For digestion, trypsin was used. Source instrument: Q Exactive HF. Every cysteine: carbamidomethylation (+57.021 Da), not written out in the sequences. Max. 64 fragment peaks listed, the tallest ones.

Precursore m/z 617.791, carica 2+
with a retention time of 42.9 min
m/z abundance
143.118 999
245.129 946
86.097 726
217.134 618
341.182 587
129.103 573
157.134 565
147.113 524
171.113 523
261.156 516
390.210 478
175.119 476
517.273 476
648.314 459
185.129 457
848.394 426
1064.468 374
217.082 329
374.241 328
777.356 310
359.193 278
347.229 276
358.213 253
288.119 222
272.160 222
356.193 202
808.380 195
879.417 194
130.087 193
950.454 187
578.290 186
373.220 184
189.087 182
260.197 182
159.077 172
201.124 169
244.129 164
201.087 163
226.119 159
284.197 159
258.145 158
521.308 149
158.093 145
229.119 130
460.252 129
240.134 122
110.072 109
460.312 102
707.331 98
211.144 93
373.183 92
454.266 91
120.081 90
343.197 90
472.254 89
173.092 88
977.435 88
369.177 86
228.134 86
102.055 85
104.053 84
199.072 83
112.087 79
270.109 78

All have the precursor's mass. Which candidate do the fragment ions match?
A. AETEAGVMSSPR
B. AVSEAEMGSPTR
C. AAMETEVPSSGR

Answer B: AVSEAEMGSPTR.

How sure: confident
Fragment assignments:
102.055 imm. E
104.053 imm. M
112.087 imm. R-NH3
143.118 a2
158.093 y1-NH3
171.113 b2
175.119 y1
240.134 b3-H2O
258.145 b3
270.109 int. SEA-H2O
288.119 int. SEA
356.193 y3-NH3
369.177 b4-H2O
373.220 y3
460.252 y4
517.273 y5
648.314 y6
777.356 y7
848.394 y8
977.435 y9
1064.468 y10
Looks chimeric with: AIVAATESGSTAR (2+), giving b2 185.129, b3 284.197, y6 578.290, y7 707.331, y8 808.380, y9 879.417, y10 950.454